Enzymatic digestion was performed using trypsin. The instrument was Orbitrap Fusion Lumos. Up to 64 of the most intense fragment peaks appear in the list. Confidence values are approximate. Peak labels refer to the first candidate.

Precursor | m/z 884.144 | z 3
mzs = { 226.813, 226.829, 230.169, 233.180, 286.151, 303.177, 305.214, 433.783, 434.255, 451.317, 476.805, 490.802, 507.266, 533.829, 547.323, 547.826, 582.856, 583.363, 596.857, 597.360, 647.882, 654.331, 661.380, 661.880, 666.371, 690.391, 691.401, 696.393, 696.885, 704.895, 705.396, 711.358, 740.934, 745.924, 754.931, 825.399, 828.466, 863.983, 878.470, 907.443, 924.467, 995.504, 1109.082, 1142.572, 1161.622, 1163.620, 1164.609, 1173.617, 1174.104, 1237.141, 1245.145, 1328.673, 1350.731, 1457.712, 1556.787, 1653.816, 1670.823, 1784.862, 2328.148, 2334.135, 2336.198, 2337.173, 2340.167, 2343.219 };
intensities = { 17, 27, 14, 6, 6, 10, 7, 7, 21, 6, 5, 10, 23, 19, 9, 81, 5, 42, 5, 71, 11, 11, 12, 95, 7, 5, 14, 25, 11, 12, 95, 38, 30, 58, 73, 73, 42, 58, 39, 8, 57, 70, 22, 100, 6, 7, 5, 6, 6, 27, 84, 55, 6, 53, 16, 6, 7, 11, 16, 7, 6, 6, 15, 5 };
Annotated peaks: 303.177 (y3 +AGR); 507.266 (y5 +GF); 654.331 (y6 +F); 711.358 (y7 +G); 825.399 (y8 +N); 924.467 (y9 +V); 995.504 (y10 +A); 1142.572 (y11 +F); 1328.673 (y13 +SV); 1457.712 (y14 +E); 1556.787 (y15 +V); 1670.823 (y16 +N); 1784.862 (y17 +N); 1109.082 (y18(2+) +K[TMTpro]); 434.255 (b1 +[TMTpro]-E); 433.783 (b2(2+) +K[TMTpro]); 490.802 (b3(2+) +N); 547.826 (b4(2+) +N); 597.360 (b5(2+) +V); 661.880 (b6(2+) +E); 705.396 (b7(2+) +S); 754.931 (b8(2+) +V); 828.466 (b9(2+) +F); 863.983 (b10(2+) +A); 286.151 (y3-17); 907.443 (y9-17); 696.393 (b7-18(2+)); 696.885 (b7-17(2+)); 745.924 (b8-18(2+)); 878.470 (parent-17(3+)); 305.214 (cleaved tag)
Best hit: [TMTpro]-EK[TMTpro]NNVESVFAVNGFGFAGR (very high)
Modified residues: a TMTpro tag on the N-terminus and a TMTpro tag on K2 | Theoretical neutral mass: 2649.4160 Da | Share of listed intensity explained: 73% | Cleavages seen: 15 of 18 | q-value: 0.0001 | Residues whose order the peaks leave open: G15-F16, A17-R19